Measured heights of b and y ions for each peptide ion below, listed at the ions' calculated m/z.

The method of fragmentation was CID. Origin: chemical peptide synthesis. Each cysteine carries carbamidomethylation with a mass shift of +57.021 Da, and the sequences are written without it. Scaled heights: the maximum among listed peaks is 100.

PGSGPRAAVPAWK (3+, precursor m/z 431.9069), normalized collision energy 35
[147.113 6] "y1"
[155.081 5] "b2"
[167.100 1] "y2(2+)"
[202.618 1] "y3(2+)"
[242.114 2] "b3"
[251.145 7] "y4(2+)"
[276.648 3] "b6(2+)"
[299.135 1] "b4"
[300.679 1] "y5(2+)"
[312.167 2] "b7(2+)"
[333.192 9] "y2"
[347.685 8] "b8(2+)"
[396.188 3] "b5"
[397.219 14] "b9(2+)"
[404.229 10] "y3"
[445.746 12] "b10(2+)"
[449.767 1] "y8(2+)"
[481.264 20] "b11(2+)"
[498.293 3] "y9(2+)"
[501.282 21] "y4"
[526.804 7] "y10(2+)"
[570.320 67] "y11(2+)"
[574.304 7] "b12(2+)"
[598.830 100] "y12(2+)"
[600.350 5] "y5"
[623.326 1] "b7"
[671.388 1] "y6"
[694.363 5] "b8"
[742.425 1] "y7"
[793.432 14] "b9"
[890.484 1] "b10"
[961.521 11] "b11"
[995.578 1] "y9"
[1052.600 1] "y10"

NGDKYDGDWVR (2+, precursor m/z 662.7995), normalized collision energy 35
[274.187 5] "y2"
[287.099 9] "b3"
[374.175 2] "y6(2+)"
[415.194 4] "b4"
[433.170 1] "b8(2+)"
[460.267 59] "y3"
[519.754 34] "y8(2+)"
[526.209 2] "b9(2+)"
[575.294 9] "y4"
[577.267 10] "y9(2+)"
[578.257 23] "b5"
[605.778 24] "y10(2+)"
[632.315 71] "y5"
[693.284 21] "b6"
[747.342 57] "y6"
[750.305 3] "b7"
[865.332 40] "b8"
[910.405 100] "y7"
[1038.500 13] "y8"
[1051.412 7] "b9"
[1150.480 11] "b10"
[1153.527 4] "y9"

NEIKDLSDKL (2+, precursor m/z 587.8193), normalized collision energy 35
[244.093 82] "b2"
[260.197 56] "y2"
[288.174 6] "y5(2+)"
[357.177 80] "b3"
[357.195 80] "b6(2+)"
[375.224 60] "y3"
[409.735 13] "y7(2+)"
[458.225 15] "b8(2+)"
[462.256 29] "y4"
[466.277 67] "y8(2+)"
[485.272 8] "b4"
[522.272 83] "b9(2+)"
[575.340 55] "y5"
[600.299 32] "b5"
[690.367 58] "y6"
[713.383 26] "b6"
[800.415 92] "b7"
[818.462 89] "y7"
[915.442 100] "b8"
[931.546 86] "y8"
[1043.537 9] "b9"
[1060.589 3] "y9"

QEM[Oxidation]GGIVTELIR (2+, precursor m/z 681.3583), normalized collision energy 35
[258.108 4] "b2"
[288.203 9] "y2"
[365.727 1] "y6(2+)"
[401.287 14] "y3"
[405.144 2] "b3"
[422.269 1] "y7(2+)"
[450.779 1] "y8(2+)"
[462.165 1] "b4"
[519.187 1] "b5"
[530.330 18] "y4"
[552.808 11] "y10(2+)"
[617.329 2] "y11(2+)"
[631.377 78] "y5"
[632.271 30] "b6"
[730.446 100] "y6"
[731.339 40] "b7"
[832.387 1] "b8"
[843.530 14] "y7"
[900.551 8] "y8"
[957.573 22] "y9"
[961.430 2] "b9"
[1074.514 2] "b10"
[1104.608 13] "y10"
[1187.598 4] "b11"
[1233.651 1] "y11"

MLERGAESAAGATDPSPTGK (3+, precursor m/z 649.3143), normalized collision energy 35
[201.621 1] "y4(2+)"
[204.134 1] "y2"
[245.132 1] "b2"
[245.137 1] "y5(2+)"
[293.663 5] "y6(2+)"
[305.182 1] "y3"
[374.174 2] "b3"
[394.192 1] "b7(2+)"
[402.235 12] "y4"
[437.219 3] "y9(2+)"
[437.708 2] "b8(2+)"
[465.730 4] "y10(2+)"
[473.227 16] "b9(2+)"
[489.267 3] "y5"
[501.249 8] "y11(2+)"
[508.745 30] "b10(2+)"
[530.276 1] "b4"
[537.256 27] "b11(2+)"
[572.774 59] "b12(2+)"
[580.283 1] "y13(2+)"
[586.320 75] "y6"
[587.297 24] "b5"
[623.298 40] "b13(2+)"
[644.804 1] "y14(2+)"
[658.334 1] "b6"
[680.812 100] "b14(2+)"
[701.346 35] "y7"
[729.338 5] "b15(2+)"
[772.854 18] "b16(2+)"
[787.377 3] "b7"
[802.394 38] "y8"
[821.380 2] "b17(2+)"
[851.406 3] "y18(2+)"
[871.904 12] "b18(2+)"
[873.431 14] "y9"
[874.409 8] "b8"
[900.415 7] "b19(2+)"
[907.948 1] "y19(2+)"
[930.453 28] "y10"
[945.446 10] "b9"
[1001.490 6] "y11"
[1016.483 14] "b10"
[1072.527 1] "y12"
[1073.504 5] "b11"
[1144.542 2] "b12"
[1159.559 1] "y13"
[1360.616 1] "b14"

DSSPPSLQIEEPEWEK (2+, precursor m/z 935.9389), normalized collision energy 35
[276.155 1] "y2"
[290.098 1] "b3"
[387.151 1] "b4"
[462.235 4] "y3"
[484.204 1] "b5"
[530.253 1] "y8(2+)"
[571.236 1] "b6"
[591.277 1] "y4"
[594.283 1] "y9(2+)"
[650.825 1] "y10(2+)"
[684.320 8] "b7"
[688.330 36] "y5"
[694.341 1] "y11(2+)"
[742.867 2] "y12(2+)"
[791.393 100] "y13(2+)"
[812.378 8] "b8"
[817.373 14] "y6"
[925.463 5] "b9"
[946.415 12] "y7"
[1054.505 6] "b10"
[1059.499 18] "y8"
[1183.548 16] "b11"
[1187.558 19] "y9"
[1280.600 1] "b12"
[1300.642 4] "y10"
[1387.674 2] "y11"
[1409.643 2] "b13"
[1484.727 6] "y12"
[1581.780 2] "y13"
[1595.722 2] "b14"
[1668.812 1] "y14"
[1724.765 1] "b15"